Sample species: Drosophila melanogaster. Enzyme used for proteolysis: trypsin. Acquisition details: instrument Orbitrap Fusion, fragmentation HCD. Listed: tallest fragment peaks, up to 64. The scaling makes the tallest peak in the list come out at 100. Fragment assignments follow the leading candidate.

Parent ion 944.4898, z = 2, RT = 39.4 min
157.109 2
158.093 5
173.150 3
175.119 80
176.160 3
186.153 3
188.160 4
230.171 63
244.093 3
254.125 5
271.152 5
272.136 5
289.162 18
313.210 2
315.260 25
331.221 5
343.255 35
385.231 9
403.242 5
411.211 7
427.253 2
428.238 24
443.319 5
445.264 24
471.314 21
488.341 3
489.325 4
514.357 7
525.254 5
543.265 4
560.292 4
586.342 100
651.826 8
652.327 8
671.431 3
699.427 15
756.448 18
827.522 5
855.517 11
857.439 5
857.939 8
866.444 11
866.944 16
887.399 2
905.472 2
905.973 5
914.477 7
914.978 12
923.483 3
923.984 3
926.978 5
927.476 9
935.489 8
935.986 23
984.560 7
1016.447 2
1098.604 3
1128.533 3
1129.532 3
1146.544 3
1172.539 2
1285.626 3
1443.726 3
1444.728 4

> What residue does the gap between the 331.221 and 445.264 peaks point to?
For a gap of 114.043, the match is asparagine (N), with residue mass 114.043.

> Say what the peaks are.
y1-18 (157.109), y1-17 (158.093), y1 (175.119), cleaved tag (230.171), int(QD) (244.093), int(NR) (271.152), y2-18 (313.210), a1 (315.260), y2 (331.221), b1 (343.255), y3-18 (427.253), y3-17 (428.238), a2 (443.319), y3 (445.264), b2 (471.314), y4-17 (543.265), y4 (560.292), b3 (586.342), y11^2 (651.826), y11^2 13C (652.327), a4 (671.431), b4 (699.427), b5 (756.448), a6 (827.522), b6 (855.517), b13^2 (857.439), b13^2 13C (857.939), y7-17 (887.399), prec-18^2 (935.489), prec-17^2 (935.986), b7 (984.560), y8-17 (1016.447), b8 (1098.604), y10-17 (1172.539), y11-17 (1285.626), b11 (1443.726), b11 13C (1444.728)

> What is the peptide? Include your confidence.
(+229.16)-LQDIGVENTEDNRR
Confidence: confident